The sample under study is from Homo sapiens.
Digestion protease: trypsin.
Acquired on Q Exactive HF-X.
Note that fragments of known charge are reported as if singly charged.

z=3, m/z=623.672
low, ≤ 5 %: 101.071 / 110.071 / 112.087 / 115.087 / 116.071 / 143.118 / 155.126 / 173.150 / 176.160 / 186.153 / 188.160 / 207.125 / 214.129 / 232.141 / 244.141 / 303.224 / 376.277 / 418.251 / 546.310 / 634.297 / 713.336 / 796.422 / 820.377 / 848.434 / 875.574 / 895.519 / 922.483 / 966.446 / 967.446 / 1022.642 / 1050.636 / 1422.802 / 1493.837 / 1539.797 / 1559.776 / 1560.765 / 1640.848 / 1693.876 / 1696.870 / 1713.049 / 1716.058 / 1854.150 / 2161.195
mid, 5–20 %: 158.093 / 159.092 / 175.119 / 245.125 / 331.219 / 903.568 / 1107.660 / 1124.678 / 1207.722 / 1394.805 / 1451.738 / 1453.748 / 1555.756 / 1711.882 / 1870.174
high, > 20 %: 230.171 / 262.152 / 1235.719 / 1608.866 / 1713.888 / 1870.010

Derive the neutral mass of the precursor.
Using (m/z − 1.00728) × 3, the mass is 1867.994 Da.

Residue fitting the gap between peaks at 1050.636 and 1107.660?
Difference 57.024, in line with glycine (G) (residue mass 57.021).

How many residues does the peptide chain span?
The peptide is 12 residues long.

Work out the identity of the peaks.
{"175.12": "y1", "262.15": "y2", "634.30": "y5", "966.45": "y8", "331.22": "b1", "418.25": "b2", "546.31": "b3", "903.57": "b4", "1050.64": "b5", "1107.66": "b6", "1235.72": "b7", "158.09": "y1-17", "244.14": "y2-18", "245.13": "y2-17", "303.22": "a1", "875.57": "a4", "1022.64": "a5", "1207.72": "a7", "101.07": "imm(Q)", "112.09": "imm(R-17)", "159.09": "imm(W)", "230.17": "cleaved tag"}

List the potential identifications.
(tmt)-TSQK(tmt)FGQWADSR
Match probability: 0.99

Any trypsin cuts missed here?
1; cleavage was missed after K4.